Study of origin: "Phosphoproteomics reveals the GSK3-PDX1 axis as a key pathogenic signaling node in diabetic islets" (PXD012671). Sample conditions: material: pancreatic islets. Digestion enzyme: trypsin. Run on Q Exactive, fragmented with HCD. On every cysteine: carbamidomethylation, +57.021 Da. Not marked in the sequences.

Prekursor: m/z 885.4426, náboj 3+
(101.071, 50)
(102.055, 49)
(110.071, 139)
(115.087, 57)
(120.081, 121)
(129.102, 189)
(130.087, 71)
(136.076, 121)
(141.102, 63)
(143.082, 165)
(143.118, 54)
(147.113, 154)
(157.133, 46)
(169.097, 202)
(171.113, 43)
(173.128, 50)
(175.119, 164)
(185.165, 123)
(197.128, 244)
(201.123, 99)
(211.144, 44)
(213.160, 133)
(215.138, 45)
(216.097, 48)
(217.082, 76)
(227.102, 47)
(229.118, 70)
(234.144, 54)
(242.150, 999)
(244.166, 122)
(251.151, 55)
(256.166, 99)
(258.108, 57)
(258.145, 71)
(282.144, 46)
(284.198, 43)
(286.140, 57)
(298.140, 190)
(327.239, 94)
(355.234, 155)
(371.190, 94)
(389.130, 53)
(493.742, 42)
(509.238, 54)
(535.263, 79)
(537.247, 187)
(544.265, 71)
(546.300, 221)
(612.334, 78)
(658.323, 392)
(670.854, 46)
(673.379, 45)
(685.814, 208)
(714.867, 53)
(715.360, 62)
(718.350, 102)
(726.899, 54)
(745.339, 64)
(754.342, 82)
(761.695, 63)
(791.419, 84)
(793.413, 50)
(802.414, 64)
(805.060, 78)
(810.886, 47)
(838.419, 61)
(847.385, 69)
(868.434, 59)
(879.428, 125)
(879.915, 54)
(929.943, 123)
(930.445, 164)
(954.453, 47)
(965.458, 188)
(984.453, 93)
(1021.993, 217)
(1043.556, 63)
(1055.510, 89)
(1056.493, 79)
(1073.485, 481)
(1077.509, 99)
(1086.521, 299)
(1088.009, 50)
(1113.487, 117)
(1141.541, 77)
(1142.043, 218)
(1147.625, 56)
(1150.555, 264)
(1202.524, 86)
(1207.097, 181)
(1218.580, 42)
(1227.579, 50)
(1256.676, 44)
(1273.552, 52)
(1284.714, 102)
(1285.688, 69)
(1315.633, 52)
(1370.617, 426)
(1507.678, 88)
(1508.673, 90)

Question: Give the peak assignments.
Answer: [(101.071, "Imm-Q"), (102.055, "Imm-E"), (110.071, "Imm-H"), (115.087, "a2"), (141.102, "internal-PA-CO"), (143.082, "b2"), (143.118, "internal-AV-CO"), (169.097, "internal-PA"), (171.113, "internal-AV"), (175.119, "y1"), (185.165, "internal-VL-CO"), (213.160, "internal-VL"), (227.102, "internal-EP"), (242.150, "b3"), (251.151, "internal-HL"), (258.108, "internal-QE"), (284.198, "internal-AVL"), (298.140, "internal-PAE"), (327.239, "a4"), (355.234, "b4"), (371.190, "internal-LQE"), (389.130, "internal-EGDS"), (537.247, "y10++"), (546.300, "y5"), (612.334, "b6"), (685.814, "y13++"), (718.350, "y7"), (726.899, "b14++"), (745.339, "y14-H2O++"), (754.342, "y14++"), (791.419, "b15++"), (805.060, "y22+++"), (810.886, "y15++"), (847.385, "y8"), (929.943, "y17++"), (930.445, "y17++ M+1"), (965.458, "y18++"), (1021.993, "y19++"), (1073.485, "y10"), (1077.509, "y20-H2O++"), (1086.521, "y20++"), (1141.541, "y21-H2O++"), (1142.043, "y21-NH3++"), (1150.555, "y21++"), (1202.524, "y11"), (1207.097, "y22++"), (1273.552, "y12"), (1284.714, "b12"), (1370.617, "y13"), (1507.678, "y14"), (1508.673, "y14 M+1")]

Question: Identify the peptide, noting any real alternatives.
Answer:
#1 AAVLQELATHLHPAEPEEGDSNVAR, probability 99%